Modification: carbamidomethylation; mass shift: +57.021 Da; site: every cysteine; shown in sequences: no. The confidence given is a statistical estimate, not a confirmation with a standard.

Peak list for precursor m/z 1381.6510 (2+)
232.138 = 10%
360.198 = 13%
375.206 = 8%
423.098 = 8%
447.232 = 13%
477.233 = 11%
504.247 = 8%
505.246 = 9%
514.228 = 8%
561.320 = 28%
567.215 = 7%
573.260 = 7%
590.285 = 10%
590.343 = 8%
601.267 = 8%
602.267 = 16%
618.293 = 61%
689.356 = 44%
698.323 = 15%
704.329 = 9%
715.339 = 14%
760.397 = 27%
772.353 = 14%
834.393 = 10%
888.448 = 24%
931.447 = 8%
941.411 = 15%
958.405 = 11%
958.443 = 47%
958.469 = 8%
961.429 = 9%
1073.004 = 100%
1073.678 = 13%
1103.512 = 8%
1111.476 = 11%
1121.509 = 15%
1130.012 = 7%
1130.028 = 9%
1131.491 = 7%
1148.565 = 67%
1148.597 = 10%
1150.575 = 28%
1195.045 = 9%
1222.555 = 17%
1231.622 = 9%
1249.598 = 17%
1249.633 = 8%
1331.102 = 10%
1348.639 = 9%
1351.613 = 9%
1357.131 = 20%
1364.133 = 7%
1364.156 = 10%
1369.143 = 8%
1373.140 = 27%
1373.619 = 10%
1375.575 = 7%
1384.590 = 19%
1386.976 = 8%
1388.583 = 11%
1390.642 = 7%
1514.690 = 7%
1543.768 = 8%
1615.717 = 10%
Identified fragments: 232.138 y(2); 360.198 y(3); 375.206 b(3); 447.232 y(4); 504.247 b(4); 601.267 b(5)-NH3; 618.293 b(5); 689.356 y(6); 698.323 b(6)-NH3; 715.339 b(6); 760.397 y(7); 772.353 b(7); 888.448 y(8); 941.411 b(8)-NH3; 958.443 b(8); 1073.004 y(18)^2; 1103.512 b(9)-H2O; 1121.509 b(9); 1130.028 y(19)^2; 1148.565 y(10); 1222.555 b(10); 1231.622 y(11)-H2O; 1249.633 y(11); 1373.140 precursor-NH3^2
Putative IDs:
  NLFENPGWYTQYTPYQAELSQGR: 99%
Modifications: none | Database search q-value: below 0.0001 | Residues the ladder does not order: N1-F3, Q11-Y12, P14-Y15, E18-L19, G22-R23

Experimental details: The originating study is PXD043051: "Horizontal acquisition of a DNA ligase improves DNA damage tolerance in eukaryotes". Organism(s): Adineta vaga. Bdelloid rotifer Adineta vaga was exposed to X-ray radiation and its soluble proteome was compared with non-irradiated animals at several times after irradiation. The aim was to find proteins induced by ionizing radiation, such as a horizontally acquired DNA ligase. Recorded for this sample: material: whole animal soluble protein extract. Cleaved with trypsin. The spectra were recorded on timsTOF Pro.